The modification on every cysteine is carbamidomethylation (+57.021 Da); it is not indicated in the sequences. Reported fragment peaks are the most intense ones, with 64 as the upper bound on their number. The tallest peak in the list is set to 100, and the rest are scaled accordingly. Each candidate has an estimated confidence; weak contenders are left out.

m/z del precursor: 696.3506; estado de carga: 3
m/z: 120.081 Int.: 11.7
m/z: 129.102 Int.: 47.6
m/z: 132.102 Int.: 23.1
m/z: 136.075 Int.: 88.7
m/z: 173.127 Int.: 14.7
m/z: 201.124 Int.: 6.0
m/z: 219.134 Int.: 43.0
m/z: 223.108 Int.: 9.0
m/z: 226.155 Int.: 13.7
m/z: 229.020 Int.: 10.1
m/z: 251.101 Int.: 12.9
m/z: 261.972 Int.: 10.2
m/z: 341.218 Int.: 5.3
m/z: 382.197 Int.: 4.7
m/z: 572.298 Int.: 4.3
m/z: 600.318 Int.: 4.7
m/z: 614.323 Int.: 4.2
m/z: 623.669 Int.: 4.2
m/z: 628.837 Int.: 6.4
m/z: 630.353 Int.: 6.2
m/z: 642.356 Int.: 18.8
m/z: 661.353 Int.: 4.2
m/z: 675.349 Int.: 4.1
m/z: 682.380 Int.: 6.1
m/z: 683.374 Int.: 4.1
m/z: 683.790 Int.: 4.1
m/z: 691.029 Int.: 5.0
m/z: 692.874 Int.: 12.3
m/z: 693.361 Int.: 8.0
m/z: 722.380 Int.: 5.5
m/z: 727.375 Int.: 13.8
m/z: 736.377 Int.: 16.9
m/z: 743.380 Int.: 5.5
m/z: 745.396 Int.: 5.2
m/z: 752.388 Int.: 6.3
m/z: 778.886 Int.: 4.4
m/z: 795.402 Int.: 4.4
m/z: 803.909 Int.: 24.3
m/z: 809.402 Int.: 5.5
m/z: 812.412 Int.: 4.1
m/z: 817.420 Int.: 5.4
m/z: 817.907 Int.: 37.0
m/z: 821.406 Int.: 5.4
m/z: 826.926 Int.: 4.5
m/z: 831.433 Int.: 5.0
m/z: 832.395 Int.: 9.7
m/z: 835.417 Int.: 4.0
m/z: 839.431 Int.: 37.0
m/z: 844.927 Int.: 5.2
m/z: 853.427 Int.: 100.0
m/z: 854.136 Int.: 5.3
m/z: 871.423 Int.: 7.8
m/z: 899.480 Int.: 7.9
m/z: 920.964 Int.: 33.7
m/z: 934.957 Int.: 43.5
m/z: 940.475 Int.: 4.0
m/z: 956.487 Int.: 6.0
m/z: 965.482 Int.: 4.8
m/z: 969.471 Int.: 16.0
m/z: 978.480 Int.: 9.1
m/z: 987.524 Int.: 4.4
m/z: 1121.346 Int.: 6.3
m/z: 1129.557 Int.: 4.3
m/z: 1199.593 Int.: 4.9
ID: KERIDTRNELESYAYSL
Certainty: 90%
Runners-up: nothing close
PTMs: none
Formula: C90H143N25O32
Monoisotopic mass: 2086.0331 Da
Precursor error: -1.5 ppm
Explained intensity: 52%
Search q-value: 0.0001
Source protein: Endoplasmic reticulum chaperone BiP (HSPA5, P11021)
Species: Homo sapiens
Neutral mass: 2086.030 Da
Residues the ladder does not order: K1-D5, T6-S12
Identified fragments: {"b14++": 853.427, "Y immonium": 136.075, "b15++": 934.957, "y2": 219.134, "b13++": 817.907, "y1": 132.102, "b5": 642.356, "b12++": 736.377, "b16-H2O++": 969.471, "b12-H2O++": 727.375, "internal SY": 251.101, "b16++": 978.480, "internal SY-CO": 223.108, "y2-H2O": 201.124, "b13-NH3++": 809.402, "y3": 382.197}

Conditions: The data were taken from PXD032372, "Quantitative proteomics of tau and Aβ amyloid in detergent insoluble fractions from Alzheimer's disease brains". The sample originates from Homo sapiens. Sample details: material: frontal cortex; clinical group: Alzheimer's disease. The protease here was Lys-N. Peptides were fragmented with HCD and the spectra were recorded on Orbitrap Eclipse.